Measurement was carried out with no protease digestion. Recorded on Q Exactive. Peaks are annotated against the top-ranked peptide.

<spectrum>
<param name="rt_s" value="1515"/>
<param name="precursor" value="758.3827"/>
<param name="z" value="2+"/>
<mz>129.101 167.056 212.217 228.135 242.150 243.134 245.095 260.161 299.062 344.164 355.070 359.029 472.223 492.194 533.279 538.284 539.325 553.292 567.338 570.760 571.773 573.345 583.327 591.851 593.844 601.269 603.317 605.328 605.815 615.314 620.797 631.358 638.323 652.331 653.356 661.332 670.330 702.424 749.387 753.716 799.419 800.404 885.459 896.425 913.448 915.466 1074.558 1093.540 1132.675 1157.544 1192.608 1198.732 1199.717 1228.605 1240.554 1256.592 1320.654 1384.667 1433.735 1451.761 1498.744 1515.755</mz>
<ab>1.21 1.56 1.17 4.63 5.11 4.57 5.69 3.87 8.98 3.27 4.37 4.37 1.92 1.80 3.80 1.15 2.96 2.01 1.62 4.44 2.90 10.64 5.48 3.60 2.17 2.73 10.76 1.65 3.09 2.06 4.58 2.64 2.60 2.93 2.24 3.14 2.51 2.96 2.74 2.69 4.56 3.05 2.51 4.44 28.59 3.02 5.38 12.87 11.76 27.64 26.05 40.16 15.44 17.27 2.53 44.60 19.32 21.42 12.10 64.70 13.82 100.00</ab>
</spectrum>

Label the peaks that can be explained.
1515.755 (p) | 1256.592 (b11) | 913.448 (b8) | 1157.544 (b10) | 1192.608 (b11-CH4SO) | 1384.667 (b12) | 1228.605 (a11) | 1093.540 (b10-CH4SO) | 603.317 (y5) | 583.327 (b5) | 242.150 (y2-H2O) | 243.134 (y2-NH3) | 799.419 (b7) | 896.425 (b8-NH3) | 570.760 (b10-NH3^2) | 260.161 (y2) | 344.164 (int. PM[Oxidation]V) | 749.387 (p-H2O^2) | 885.459 (a8) | 472.223 (int. PM[Oxidation]VQ)

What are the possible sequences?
{"SPRNKSENPM[Oxidation]VQL": "99%"}

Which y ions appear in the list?
y2 and y5.

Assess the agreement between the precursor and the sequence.
Since the calculated m/z is 758.3828, the error works out to -0.2 ppm.